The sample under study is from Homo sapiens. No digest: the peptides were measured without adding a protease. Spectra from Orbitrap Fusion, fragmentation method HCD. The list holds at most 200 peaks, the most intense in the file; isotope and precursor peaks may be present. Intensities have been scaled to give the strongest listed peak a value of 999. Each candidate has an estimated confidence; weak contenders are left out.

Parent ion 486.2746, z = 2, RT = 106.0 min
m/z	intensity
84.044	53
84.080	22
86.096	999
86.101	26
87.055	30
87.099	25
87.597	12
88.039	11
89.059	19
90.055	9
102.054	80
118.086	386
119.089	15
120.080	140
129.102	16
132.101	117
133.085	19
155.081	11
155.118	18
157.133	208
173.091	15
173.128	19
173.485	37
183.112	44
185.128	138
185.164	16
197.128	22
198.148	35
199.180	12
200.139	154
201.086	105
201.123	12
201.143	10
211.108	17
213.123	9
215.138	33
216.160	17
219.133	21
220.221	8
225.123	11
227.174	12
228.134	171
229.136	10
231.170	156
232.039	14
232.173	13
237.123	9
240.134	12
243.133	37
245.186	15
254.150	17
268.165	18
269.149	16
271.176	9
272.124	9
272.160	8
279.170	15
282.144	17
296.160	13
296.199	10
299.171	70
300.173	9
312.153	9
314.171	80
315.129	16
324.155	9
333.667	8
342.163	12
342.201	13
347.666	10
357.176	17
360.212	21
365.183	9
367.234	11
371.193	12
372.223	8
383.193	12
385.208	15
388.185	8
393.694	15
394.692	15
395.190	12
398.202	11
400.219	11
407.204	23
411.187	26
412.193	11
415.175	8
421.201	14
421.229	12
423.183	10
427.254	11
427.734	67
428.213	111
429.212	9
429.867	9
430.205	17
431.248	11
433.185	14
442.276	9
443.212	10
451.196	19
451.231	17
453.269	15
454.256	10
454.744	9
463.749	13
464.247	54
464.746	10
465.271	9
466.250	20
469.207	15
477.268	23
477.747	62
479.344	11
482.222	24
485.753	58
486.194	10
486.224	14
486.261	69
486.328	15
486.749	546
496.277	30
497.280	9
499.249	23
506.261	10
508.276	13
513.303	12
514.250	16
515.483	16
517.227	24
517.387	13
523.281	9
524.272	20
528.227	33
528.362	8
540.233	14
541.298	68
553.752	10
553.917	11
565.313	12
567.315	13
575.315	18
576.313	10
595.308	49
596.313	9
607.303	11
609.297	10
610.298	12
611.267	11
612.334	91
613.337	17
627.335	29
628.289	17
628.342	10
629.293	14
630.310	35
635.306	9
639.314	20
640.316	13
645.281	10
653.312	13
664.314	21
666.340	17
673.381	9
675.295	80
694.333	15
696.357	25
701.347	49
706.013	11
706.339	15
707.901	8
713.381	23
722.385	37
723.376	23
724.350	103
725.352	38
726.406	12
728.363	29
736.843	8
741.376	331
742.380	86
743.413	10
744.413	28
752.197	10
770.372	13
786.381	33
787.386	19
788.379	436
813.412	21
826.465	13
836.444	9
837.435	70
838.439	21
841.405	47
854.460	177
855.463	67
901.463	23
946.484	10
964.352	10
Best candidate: NLAELAELV
Conf.: 0.99
Modifications: none; Elemental formula: C43H74N10O15; Calculated mass: 970.5335 Da; Bond coverage: 7 of 8; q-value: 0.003; Species: Homo sapiens; Measured neutral mass: 970.535 Da
Matched peaks:
118.086  y1
231.170  y2
360.212  y3
431.248  y4
673.381  y6
744.413  y7
228.134  b2
299.171  b3
428.213  b4
541.298  b5
612.334  b6
741.376  b7
854.460  b8
342.201  y3-H2O
726.406  y7-H2O
211.108  b2-NH3
282.144  b3-NH3
411.187  b4-NH3
523.281  b5-H2O
524.272  b5-NH3
595.308  b6-NH3
724.350  b7-NH3
836.444  b8-H2O
837.435  b8-NH3
87.055  a1
200.139  a2
271.176  a3
400.219  a4
513.303  a5
713.381  a7
826.465  a8
477.268  p-H2O++
157.133  int. LA-CO
173.091  int. AE-CO
185.128  int. LA
201.086  int. AE
215.138  int. EL-CO
225.123  int. EL-H2O
243.133  int. EL
296.160  int. LAE-H2O
314.171  int. LAE
385.208  int. AELA
427.254  int. LAEL
443.212  int. ELAE
84.044  Imm-E-H2O
86.096  Imm-L/I
102.054  Imm-E
87.099  Imm-L/I M+1
119.089  y1 M+1
201.143  a2 M+1
229.136  b2 M+1
232.173  y2 M+1
300.173  b3 M+1
412.193  b4-NH3 M+1
429.212  b4 M+1
596.313  b6-NH3 M+1
613.337  b6 M+1
725.352  b7-NH3 M+1
742.380  b7 M+1
838.439  b8-NH3 M+1
855.463  b8 M+1